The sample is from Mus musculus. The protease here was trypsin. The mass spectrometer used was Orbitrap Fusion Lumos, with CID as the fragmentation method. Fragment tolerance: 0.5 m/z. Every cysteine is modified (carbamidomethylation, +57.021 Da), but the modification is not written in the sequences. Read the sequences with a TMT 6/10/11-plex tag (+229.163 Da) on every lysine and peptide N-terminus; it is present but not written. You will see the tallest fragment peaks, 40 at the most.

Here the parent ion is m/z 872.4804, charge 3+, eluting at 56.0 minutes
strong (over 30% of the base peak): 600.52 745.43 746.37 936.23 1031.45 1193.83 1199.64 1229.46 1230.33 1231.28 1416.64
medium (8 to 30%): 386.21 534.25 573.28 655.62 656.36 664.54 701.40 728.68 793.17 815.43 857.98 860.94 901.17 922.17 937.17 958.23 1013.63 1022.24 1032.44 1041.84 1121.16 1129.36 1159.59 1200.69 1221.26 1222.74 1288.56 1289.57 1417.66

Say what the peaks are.
m/z 534.25: y3
m/z 573.28: b3
m/z 600.52: y7++
m/z 664.54: y8++
m/z 701.40: b4
m/z 745.43: y5
m/z 746.37: y5 13C
m/z 793.17: y10++
m/z 815.43: b5
m/z 857.98: y11++
m/z 901.17: y12++
m/z 936.23: b12++
m/z 958.23: y13++
m/z 1022.24: y14++
m/z 1031.45: b7
m/z 1032.44: b7 13C
m/z 1041.84: b14++
m/z 1129.36: y16++
m/z 1159.59: b8
m/z 1199.64: y7
m/z 1200.69: y7 13C
m/z 1288.56: b9
m/z 1289.57: b9 13C
m/z 1416.64: b10
m/z 1417.66: b10 13C

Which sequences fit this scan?
ETLQNSEQEQPKPNTGK
Confidence: 99%

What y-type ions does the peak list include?
y3, y5, y7, y8, y10, y11, y12, y13, y14 and y16.

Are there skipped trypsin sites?
There are none.

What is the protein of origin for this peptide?
Leucine-rich repeat flightless-interacting protein 1 (Lrrfip1, Q3UZ39), residues 260 to 276.

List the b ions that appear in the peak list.
b3, b4, b5, b7, b8, b9, b10, b12 and b14.